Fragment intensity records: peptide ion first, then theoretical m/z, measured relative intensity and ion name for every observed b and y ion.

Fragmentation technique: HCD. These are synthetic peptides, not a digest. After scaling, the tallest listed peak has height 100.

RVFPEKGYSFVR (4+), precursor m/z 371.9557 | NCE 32
175.12(48%) "y1"
211.13(4%) "y3 2+"
256.18(100%) "b2"
274.19(67%) "y2"
355.52(2%) "b9 3+"
361.53(4%) "y9 3+"
403.25(46%) "b3"
407.73(4%) "b7 2+"
421.26(33%) "y3"
428.74(10%) "y7 2+"
493.26(2%) "y8 2+"
508.29(21%) "y4"
532.78(4%) "b9 2+"
541.79(12%) "y9 2+"
629.34(19%) "b5"
671.35(8%) "y5"
728.37(50%) "y6"
757.44(4%) "b6"
814.46(2%) "b7"
856.47(27%) "y7"
985.51(13%) "y8"

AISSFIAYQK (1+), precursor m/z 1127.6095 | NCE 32
147.11(8%) "y1"
185.13(16%) "b2"
272.16(9%) "b3"
275.17(24%) "y2"
359.19(9%) "b4"
438.23(68%) "y3"
506.26(78%) "b5"
509.27(100%) "y4"
619.34(26%) "b6"
622.36(34%) "y5"
690.38(26%) "b7"
769.42(13%) "y6"
853.45(9%) "b8"
856.46(11%) "y7"
943.49(21%) "y8"
981.50(3%) "b9"

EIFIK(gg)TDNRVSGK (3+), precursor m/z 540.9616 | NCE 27
147.11(2%) "y1"
204.13(1%) "y2"
243.13(8%) "b2"
291.17(3%) "y3"
330.69(18%) "y6 2+"
388.21(2%) "y7 2+"
390.20(2%) "b3"
438.73(18%) "y8 2+"
503.29(4%) "b4"
559.80(65%) "y9 2+"
616.34(41%) "y10 2+"
660.38(4%) "y6"
689.88(100%) "y11 2+"
745.42(5%) "b5"
746.42(3%) "y12 2+"
775.41(3%) "y7"
876.45(6%) "y8"
1118.59(2%) "y9"

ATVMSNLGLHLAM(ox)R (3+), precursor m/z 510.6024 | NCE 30
173.09(25%) "b2"
175.12(4%) "y1"
272.16(3%) "b3"
322.17(5%) "y5 2+"
393.19(8%) "y3"
407.22(6%) "y7 2+"
463.77(8%) "y8 2+"
506.28(10%) "y4"
520.79(12%) "y9 2+"
564.30(80%) "y10 2+"
629.82(100%) "y11 2+"
643.33(14%) "y5"
679.36(42%) "y12 2+"
729.88(2%) "y13 2+"
756.42(6%) "y6"
813.44(20%) "y7"
926.52(4%) "y8"
1040.57(2%) "y9"
1127.60(4%) "y10"

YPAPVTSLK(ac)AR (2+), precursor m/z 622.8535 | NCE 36
175.12(7%) "y1"
246.16(2%) "y2"
261.12(41%) "b2"
332.16(11%) "b3"
416.26(5%) "y3"
429.21(1%) "b4"
457.28(22%) "y8 2+"
492.80(2%) "y9 2+"
500.28(1%) "b9 2+"
529.35(6%) "y4"
541.32(2%) "y10 2+"
616.38(16%) "y5"
717.43(60%) "y6"
816.49(21%) "y7"
913.55(100%) "y8"
984.58(43%) "y9"
1081.64(6%) "y10"

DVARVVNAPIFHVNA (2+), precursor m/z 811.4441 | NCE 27
204.10(1%) "y2"
286.14(2%) "b3"
303.17(3%) "y3"
413.23(2%) "b8 2+"
440.23(18%) "y4"
442.24(2%) "b4"
461.76(7%) "b9 2+"
518.30(4%) "b10 2+"
587.29(10%) "y5"
591.84(4%) "b11 2+"
640.38(4%) "b6"
660.36(100%) "b12 2+"
704.40(3%) "y13 2+"
709.90(79%) "b13 2+"
753.93(6%) "y14 2+"
754.42(9%) "b7"
766.92(40%) "b14 2+"
797.43(12%) "y7"
825.46(15%) "b8"
868.47(3%) "y8"
982.51(3%) "y9"
1035.59(17%) "b10"
1182.66(31%) "b11"
1319.72(2%) "b12"

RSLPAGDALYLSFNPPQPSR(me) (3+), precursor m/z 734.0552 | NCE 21
348.20(59%) "y6 2+"
357.22(2%) "b3"
373.22(18%) "y3"
405.22(13%) "y7 2+"
441.25(8%) "b9 2+"
478.75(4%) "y8 2+"
522.27(5%) "y9 2+"
522.78(31%) "b10 2+"
578.81(6%) "y10 2+"
579.32(28%) "b11 2+"
598.33(16%) "y5"
622.84(26%) "b12 2+"
660.34(2%) "y11 2+"
695.38(100%) "y6"
696.37(20%) "b13 2+"
697.36(5%) "b7"
753.39(37%) "b14 2+"
768.40(5%) "b8"
801.92(8%) "b15 2+"
809.43(39%) "y7"
850.44(2%) "b16 2+"
881.48(18%) "b9"
914.47(14%) "b17 2+"
956.49(12%) "y8"
1043.53(17%) "y9"
1044.55(25%) "b10"
1156.61(4%) "y10"
1157.63(14%) "b11"
1244.66(6%) "b12"
1391.73(4%) "b13"
1505.77(13%) "b14"

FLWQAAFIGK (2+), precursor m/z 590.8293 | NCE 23
147.11(3%) "y1"
204.13(22%) "y2"
261.16(51%) "b2"
317.22(8%) "y3"
447.24(13%) "b3"
460.75(87%) "y8 2+"
464.29(11%) "y4"
517.30(7%) "y9 2+"
535.32(13%) "y5"
575.30(7%) "b4"
606.36(32%) "y6"
646.33(6%) "b5"
717.37(9%) "b6"
734.42(37%) "y7"
864.44(4%) "b7"
920.50(100%) "y8"
977.52(7%) "b8"
1033.58(6%) "y9"